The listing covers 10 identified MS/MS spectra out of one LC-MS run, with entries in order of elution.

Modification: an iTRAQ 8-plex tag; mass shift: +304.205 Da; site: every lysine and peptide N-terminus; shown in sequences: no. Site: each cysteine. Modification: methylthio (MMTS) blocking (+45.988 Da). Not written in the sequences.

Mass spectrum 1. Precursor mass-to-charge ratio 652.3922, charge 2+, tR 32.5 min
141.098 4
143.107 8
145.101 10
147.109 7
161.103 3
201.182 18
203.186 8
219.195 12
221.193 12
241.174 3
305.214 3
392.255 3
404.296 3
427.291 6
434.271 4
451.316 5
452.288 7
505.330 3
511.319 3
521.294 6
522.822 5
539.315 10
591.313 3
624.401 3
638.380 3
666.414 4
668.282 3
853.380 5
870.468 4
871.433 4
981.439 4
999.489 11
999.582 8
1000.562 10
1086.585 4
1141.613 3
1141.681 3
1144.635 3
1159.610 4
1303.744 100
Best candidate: FSVSGAK
Conf.: very likely
Alternatives: none
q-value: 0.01
From protein: Neuroblast differentiation-associated protein AHNAK (AHNAK, Q09666)
Organism: Homo sapiens
Peak labels: b2+ (539.315); b1+ (452.288); b2-H2O+ (521.294); y1+ (451.316); y4+ (666.414); whole tag (305.214); y2-NH3+ (505.330); a2+ (511.319); b3+ (638.380)

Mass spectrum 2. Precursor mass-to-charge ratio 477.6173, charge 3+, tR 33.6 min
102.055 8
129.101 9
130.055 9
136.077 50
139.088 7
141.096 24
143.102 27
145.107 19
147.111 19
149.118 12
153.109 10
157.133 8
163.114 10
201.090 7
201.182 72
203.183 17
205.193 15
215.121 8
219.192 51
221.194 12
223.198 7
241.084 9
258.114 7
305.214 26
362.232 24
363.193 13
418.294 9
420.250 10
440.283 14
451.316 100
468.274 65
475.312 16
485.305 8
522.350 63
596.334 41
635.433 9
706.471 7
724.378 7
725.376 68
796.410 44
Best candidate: YQEALAK
Conf.: near certain
Alternatives: none
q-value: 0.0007
From protein: Superoxide dismutase [Mn], mitochondrial (SOD2, P04179)
Organism: Homo sapiens
Peak labels: y1+ (451.316); b3+ (725.376); b1+ (468.274); y2+ (522.350); immonium Y (136.077); b4+ (796.410); b2+ (596.334); a1+ (440.283); y3+ (635.433); immonium E (102.055); y4+ (706.471)

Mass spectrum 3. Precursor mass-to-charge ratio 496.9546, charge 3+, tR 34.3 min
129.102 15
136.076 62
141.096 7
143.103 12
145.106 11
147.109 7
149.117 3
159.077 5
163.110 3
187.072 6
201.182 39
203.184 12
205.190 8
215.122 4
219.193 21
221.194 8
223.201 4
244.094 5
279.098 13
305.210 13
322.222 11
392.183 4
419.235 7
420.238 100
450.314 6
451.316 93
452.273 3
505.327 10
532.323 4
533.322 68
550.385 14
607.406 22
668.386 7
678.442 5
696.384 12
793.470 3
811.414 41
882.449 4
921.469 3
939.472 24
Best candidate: DLYDAGVK
Conf.: near certain
Alternatives: none
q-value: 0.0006
Peak labels: b1+ (420.238); y1+ (451.316); b2+ (533.322); immonium Y (136.076); b4+ (811.414); b6+ (939.472); y3+ (607.406); y2+ (550.385); YD internal (279.098); whole tag (305.210); b3+ (696.384); a2+ (505.327); a3+ (668.386); DA internal (187.072); y4+ (678.442); DA-CO internal (159.077); DAG internal (244.094); b5+ (882.449); LYD internal (392.183); y5+ (793.470)

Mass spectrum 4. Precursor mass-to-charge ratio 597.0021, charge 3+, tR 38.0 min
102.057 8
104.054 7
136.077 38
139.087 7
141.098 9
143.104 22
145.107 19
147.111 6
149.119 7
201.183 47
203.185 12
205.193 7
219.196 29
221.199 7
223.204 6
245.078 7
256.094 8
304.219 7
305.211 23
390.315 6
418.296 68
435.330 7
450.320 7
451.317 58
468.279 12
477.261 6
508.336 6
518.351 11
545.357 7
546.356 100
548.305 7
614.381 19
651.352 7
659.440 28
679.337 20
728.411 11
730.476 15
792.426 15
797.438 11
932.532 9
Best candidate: LQIASDENYK
Conf.: near certain
Alternatives: none
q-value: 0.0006
From protein: Spectrin alpha chain, non-erythrocytic 1 (SPTAN1, Q13813)
Organism: Homo sapiens
Peak labels: b2+ (546.356); b1+ (418.296); y1+ (451.317); immonium Y (136.077); b3+ (659.440); whole tag (305.211); y2+ (614.381); b4+ (730.476); b6+ (932.532); DE internal (245.078)

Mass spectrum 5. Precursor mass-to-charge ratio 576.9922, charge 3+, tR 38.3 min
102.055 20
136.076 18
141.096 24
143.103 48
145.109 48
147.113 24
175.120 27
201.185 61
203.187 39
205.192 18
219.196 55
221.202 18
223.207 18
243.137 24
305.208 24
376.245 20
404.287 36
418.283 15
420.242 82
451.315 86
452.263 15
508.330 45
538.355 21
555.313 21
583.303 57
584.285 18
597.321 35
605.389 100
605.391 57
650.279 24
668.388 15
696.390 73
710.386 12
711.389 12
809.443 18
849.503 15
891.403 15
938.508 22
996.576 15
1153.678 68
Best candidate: DYILEGEPGK
Conf.: near certain
Alternatives: none
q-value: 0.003
From protein: Signal recognition particle subunit SRP68 (SRP68, Q9UHB9)
Organism: Homo sapiens
Peak labels: y1+ (451.315); b1+ (420.242); b3+ (696.390); b2+ (583.303); y3+ (605.391); y2+ (508.330); b5+ (938.508); a2+ (555.313); immonium E (102.055); immonium Y (136.076); a3+ (668.388)

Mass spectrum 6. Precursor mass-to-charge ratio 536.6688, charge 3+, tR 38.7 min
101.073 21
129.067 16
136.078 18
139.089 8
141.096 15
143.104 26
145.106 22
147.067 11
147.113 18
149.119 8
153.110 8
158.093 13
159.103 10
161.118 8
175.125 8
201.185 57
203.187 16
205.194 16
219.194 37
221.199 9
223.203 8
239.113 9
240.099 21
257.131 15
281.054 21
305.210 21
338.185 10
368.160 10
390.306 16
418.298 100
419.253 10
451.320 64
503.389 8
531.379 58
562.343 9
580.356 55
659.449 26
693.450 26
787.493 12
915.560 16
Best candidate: LIQQQLEK
Conf.: near certain
Alternatives: none
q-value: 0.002
From protein: Signal recognition particle receptor subunit beta (SRPRB, Q9Y5M8)
Organism: Homo sapiens
Peak labels: b1+ (418.298); y1+ (451.320); b2+ (531.379); y2+ (580.356); b3+ (659.449); y3+ (693.450); b5+ (915.560); a1+ (390.306); b4+ (787.493); y2-H2O+ (562.343); a2+ (503.389)

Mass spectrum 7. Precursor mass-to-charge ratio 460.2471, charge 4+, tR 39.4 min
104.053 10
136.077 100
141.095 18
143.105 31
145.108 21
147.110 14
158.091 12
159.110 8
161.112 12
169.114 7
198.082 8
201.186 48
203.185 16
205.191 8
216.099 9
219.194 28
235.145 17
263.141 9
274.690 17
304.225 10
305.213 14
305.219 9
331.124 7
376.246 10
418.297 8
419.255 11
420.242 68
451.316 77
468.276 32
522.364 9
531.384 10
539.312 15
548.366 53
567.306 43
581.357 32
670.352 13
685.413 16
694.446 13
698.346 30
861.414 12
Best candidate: DFMYVSQDPK
Conf.: near certain
Alternatives: none
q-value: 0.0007
From protein: Trifunctional enzyme subunit beta, mitochondrial (HADHB, P55084)
Organism: Homo sapiens
Peak labels: immonium Y (136.077); y1+ (451.316); b1+ (420.242); y2+ (548.366); b2+ (567.306); b3+ (698.346); y2++ (274.690); a2+ (539.312); whole tag (305.213); a3+ (670.352); b4+ (861.414); immonium M (104.053); SQ internal (216.099); SQD internal (331.124)

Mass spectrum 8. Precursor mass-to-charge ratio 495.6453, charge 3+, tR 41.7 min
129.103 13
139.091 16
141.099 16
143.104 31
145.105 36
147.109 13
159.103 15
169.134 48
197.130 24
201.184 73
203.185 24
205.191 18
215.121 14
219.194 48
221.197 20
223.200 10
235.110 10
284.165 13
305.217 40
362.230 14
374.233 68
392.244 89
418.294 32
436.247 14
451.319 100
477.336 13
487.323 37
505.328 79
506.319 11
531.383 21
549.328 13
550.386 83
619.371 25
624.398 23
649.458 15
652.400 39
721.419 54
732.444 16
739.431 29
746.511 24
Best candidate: SIFSPVVK
Conf.: near certain
Alternatives: none
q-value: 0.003
From protein: Myoferlin (MYOF, Q9NZM1)
Organism: Homo sapiens
Peak labels: y1+ (451.319); b1+ (392.244); y2+ (550.386); b2+ (505.328); b4-H2O+ (721.419); PV-CO internal (169.134); b3+ (652.400); b2-H2O+ (487.323); b4+ (739.431); PV internal (197.130); y4+ (746.511); a3+ (624.398); y3+ (649.458); a2+ (477.336); FS internal (235.110)

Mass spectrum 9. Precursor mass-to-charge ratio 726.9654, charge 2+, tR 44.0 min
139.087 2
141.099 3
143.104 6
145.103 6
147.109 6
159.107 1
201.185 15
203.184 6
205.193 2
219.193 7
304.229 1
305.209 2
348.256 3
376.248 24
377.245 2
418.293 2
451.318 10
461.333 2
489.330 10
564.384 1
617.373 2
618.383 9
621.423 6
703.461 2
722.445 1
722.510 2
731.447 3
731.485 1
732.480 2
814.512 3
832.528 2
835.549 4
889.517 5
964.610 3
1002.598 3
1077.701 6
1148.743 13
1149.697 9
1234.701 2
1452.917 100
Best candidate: ALELTGLK
Conf.: near certain
Alternatives: none
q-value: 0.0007
From protein: Nucleolin (NCL, P19338)
Organism: Homo sapiens
Peak labels: prec+ (1452.917); b1+ (376.248); b2+ (489.330); y1+ (451.318); b3+ (618.383); y7+ (1077.701); y3+ (621.423); b6+ (889.517); y5+ (835.549); y6+ (964.610); b5-H2O+ (814.512); b4+ (731.447); b7+ (1002.598); a1+ (348.256); a2+ (461.333); whole tag (305.209); a4+ (703.461)

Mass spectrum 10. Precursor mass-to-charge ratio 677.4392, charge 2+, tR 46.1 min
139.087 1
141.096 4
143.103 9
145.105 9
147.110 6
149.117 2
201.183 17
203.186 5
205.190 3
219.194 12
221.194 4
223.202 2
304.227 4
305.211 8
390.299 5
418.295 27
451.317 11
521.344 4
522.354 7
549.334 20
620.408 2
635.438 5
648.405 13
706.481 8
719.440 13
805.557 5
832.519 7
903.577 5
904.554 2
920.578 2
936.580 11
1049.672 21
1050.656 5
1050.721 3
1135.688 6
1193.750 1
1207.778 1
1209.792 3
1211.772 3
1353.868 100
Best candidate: LMVALAK
Conf.: near certain
Alternatives: none
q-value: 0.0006
Peak labels: prec+ (1353.868); b1+ (418.295); b2+ (549.334); b3+ (648.405); b4+ (719.440); y6+ (936.580); y1+ (451.317); whole tag (305.211); y4+ (706.481); y2+ (522.354); b5+ (832.519); a1+ (390.299); y3+ (635.438); a2+ (521.344); a3+ (620.408)

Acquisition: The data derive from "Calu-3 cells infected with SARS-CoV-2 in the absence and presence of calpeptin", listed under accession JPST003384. The biological source of the sample is Homo sapiens. Sample details: strain: Calu-3; material: cells. Proteins were proteolysed with trypsin. The experiment used TripleTOF 5600 as its mass spectrometer.